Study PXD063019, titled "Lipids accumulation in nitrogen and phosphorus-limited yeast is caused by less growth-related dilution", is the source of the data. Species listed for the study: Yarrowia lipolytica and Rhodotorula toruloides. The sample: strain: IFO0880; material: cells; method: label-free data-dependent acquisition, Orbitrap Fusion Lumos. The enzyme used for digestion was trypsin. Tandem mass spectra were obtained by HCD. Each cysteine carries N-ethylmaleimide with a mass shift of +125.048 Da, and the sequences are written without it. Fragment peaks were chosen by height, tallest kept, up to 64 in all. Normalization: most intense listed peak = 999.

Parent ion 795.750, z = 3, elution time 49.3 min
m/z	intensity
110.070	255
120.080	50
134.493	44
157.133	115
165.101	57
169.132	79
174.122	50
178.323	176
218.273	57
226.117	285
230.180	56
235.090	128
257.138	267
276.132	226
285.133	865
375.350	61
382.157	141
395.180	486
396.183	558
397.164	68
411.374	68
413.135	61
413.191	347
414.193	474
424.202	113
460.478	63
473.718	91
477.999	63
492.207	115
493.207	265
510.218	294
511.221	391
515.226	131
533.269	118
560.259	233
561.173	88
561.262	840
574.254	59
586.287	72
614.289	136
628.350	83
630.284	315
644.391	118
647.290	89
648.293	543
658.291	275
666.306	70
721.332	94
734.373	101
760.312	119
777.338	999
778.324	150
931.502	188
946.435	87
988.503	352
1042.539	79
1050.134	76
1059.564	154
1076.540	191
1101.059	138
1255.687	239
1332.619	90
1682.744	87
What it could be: {"AIPQPDTHAAQPVQSAEPVLTSK": "90%"}
PTMs: none
Calculated monoisotopic mass: 2384.2336 Da
Protein: BY PROTMAP: gi|342321613|gb|EGU13546.1| Cys/Met metabolism pyridoxal-phosphate-dependent enzyme [Rhodotorula glutinis ATCC 204091] (FGENESH: predicted gene_8.111, A0A0K3CIT8)
Neutral mass: 2384.228 Da
Order taken from the database: A1-I2, P3-Q4, P5-Q11, P12-V13, S15-E17, P18-T21, S22-K23
Ion assignments:
| m/z | ion |
|---|---|
| 644.39 | y6 |
| 931.50 | y9 |
| 1059.56 | y10 |
| 1255.69 | y12 |
| 628.35 | y12^2+ |
| 988.50 | y19^2+ |
| 1101.06 | y21^2+ |
| 734.37 | y21^3+ |
| 1076.54 | b21^2+ |
| 1042.54 | y10-NH3 |
| 157.13 | a2 |
| 110.07 | H immonium |